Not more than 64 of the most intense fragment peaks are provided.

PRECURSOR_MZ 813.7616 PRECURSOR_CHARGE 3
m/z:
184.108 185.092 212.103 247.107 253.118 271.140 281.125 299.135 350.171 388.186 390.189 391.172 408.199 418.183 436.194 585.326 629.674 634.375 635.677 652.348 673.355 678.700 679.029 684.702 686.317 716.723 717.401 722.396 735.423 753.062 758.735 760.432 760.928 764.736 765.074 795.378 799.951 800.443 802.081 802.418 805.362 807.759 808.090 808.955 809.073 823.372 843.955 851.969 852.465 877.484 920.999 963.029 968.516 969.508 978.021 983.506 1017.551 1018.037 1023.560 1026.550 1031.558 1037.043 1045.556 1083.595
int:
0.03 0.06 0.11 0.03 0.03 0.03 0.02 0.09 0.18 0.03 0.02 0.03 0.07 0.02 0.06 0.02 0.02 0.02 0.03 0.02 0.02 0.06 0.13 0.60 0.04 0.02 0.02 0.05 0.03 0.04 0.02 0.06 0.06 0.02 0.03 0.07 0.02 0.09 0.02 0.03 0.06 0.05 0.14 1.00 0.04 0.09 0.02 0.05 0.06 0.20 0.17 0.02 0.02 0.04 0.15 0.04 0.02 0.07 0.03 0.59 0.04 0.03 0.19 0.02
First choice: (pyro)-QYLPNSHPPTVVRRPNLHPSF
Confidence in the match: probable
Other candidates: none in contention
Chemical formula: C112H167N33O29
Share of listed intensity explained: 81%
Source protein: Kappa-casein (CSN3, P07498)
Location: 97-117
Order not fixed by the main ion series: Q1-Y2, P9-H18, S20-F21
Marked peaks: internal PN-CO (184.11), internal PS (185.09), internal PN (212.10), a2 (247.11), y2 (253.12), internal PNS-H2O (281.13), internal PNS (299.14), y3 (350.17), b3 (388.19), internal PNSH (436.19), y18 3+ (684.70), b6 (686.32), y19 3+ (722.40), y13 2+ (760.43), y13 2+ 13C (760.93), a7 (795.38), y14-H2O 2+ (799.95), y14-NH3 2+ (800.44), b7-H2O (805.36), precursor-H2O 3+ (807.76), precursor-NH3 3+ (808.09), y14 2+ (808.96), b7 (823.37), y15 2+ (877.48), y16 2+ (921.00), b17-NH3 2+ (968.52), y17-NH3 2+ (969.51), y17 2+ (978.02), y18-H2O 2+ (1017.55), y18-NH3 2+ (1018.04), y18 2+ (1026.55), b18-NH3 2+ (1037.04), b18 2+ (1045.56)

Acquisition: The biological material was derived from Homo sapiens. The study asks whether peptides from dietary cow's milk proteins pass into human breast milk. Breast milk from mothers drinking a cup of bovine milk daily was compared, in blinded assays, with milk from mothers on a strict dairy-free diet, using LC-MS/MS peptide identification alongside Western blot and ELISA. Sample conditions: material: breast milk. Fragmentation by HCD.